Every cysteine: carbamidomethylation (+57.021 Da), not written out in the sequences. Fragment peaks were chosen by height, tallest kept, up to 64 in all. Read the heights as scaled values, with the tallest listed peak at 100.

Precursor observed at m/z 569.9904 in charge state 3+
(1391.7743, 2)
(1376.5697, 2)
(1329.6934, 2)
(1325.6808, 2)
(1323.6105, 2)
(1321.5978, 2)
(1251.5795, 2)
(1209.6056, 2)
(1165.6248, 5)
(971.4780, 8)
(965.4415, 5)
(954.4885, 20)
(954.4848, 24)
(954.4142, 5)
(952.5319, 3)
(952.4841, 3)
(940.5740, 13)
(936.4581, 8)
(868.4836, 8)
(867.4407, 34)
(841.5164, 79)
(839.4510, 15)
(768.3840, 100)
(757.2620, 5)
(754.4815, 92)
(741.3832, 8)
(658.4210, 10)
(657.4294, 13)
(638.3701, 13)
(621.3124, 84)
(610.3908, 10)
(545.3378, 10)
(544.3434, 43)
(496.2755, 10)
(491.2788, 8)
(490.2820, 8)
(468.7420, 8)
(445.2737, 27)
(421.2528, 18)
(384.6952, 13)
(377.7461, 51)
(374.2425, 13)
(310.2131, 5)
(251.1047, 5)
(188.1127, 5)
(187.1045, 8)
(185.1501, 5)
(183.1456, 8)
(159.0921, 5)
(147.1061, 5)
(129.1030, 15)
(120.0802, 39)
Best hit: RFGPYFVSPIVAGLGK
Probability correct: 99%
Lower-ranked matches: n/a
PTMs: none
Elemental formula: C83H126N20O19
Theoretical neutral mass: 1706.9508 Da
Precursor mass error: -0.8 ppm
Cleavages seen: 9 of 15
Explained peaks:
  768.38 b6
  754.48 y8
  621.31 b5
  841.52 y9
  377.75 y8 2+
  544.34 y6
  120.08 immonium F
  867.44 b7
  445.27 y5
  954.48 b8
  421.25 y9 2+
  129.10 y1-H2O
  839.45 a7
  374.24 y4
  384.70 b6 2+
  657.43 y7
  940.57 y10
  936.46 b8-H2O
  187.10 y2-NH3
  468.74 b8-H2O 2+
  310.21 int. PIV
  1391.77 b13

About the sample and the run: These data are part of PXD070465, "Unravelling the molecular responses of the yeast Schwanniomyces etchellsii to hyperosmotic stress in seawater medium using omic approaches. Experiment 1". Experimental condition: organism: Schwanniomyces etchellsii; strain: CECT 11406; material: yeast cells. The digestion used trypsin. Source instrument: TripleTOF 6600+.